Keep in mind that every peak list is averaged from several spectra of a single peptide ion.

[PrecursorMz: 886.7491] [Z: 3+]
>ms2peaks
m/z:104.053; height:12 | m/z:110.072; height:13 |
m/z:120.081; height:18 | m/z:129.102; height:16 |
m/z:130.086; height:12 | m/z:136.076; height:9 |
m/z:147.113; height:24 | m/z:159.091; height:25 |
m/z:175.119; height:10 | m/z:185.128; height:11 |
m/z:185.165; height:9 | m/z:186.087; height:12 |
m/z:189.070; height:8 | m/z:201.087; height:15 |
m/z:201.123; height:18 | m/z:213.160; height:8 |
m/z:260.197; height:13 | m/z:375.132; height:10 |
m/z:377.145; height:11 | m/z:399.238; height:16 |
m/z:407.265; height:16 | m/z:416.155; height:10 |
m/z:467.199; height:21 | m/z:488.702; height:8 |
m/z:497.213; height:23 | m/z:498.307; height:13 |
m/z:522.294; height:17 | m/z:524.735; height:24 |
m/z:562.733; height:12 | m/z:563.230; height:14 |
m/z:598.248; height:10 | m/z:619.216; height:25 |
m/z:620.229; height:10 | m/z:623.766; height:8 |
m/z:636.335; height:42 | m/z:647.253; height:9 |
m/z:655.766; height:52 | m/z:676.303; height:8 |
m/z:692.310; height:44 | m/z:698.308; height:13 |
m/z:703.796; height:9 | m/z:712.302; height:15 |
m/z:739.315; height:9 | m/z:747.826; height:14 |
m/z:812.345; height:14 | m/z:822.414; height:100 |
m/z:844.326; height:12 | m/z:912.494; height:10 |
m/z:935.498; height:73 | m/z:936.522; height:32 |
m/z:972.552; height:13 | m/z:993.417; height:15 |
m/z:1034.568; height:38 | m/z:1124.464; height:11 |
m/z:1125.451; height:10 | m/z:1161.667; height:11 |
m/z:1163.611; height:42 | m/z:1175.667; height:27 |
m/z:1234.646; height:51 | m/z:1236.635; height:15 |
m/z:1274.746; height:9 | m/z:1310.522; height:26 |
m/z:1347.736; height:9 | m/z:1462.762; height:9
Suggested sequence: AN[Deamidated]SGHPGAPM[Oxidation]GMADIAEVLWNDFLK (probable, 85%); else ANSGHPGAPM[Oxidation]GMADIAEVLWN[Deamidated]DFLK (unlikely, 10%)
Calculated monoisotopic mass: 2657.2254 Da; Matched intensity: 59%; Cleavages seen: 13 of 24; Protein match: Transketolase 2 (tktB, P33570); Stretches of unproven order: A1-M12
Assignments for the first candidate:
104.05 imm. M
110.07 imm. H
120.08 imm. F
129.10 y1-H2O
130.09 y1-NH3
147.11 y1
159.09 imm. W
185.13 internal IA
185.17 internal VL-CO
189.07 internal GM
201.09 internal AE
213.16 internal VL
260.20 y2
375.13 internal GMAD
377.15 internal NDF
399.24 internal VLW
407.27 y3
416.16 internal WND
488.70 b11-H2O²⁺
522.29 y4
563.23 b12²⁺
619.22 internal PM[Oxidation]GMAD
620.23 internal PM[Oxidation]GMAD M+1
636.34 y5
647.25 b14-H2O²⁺
703.80 b15-H2O²⁺
739.32 b16-H2O²⁺
822.41 y6
935.50 y7
1034.57 y8
1125.45 b12
1163.61 y9
1234.65 y10
1347.74 y11
1462.76 y12

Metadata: Sample: Escherichia coli. Tandem mass spectra were obtained by HCD.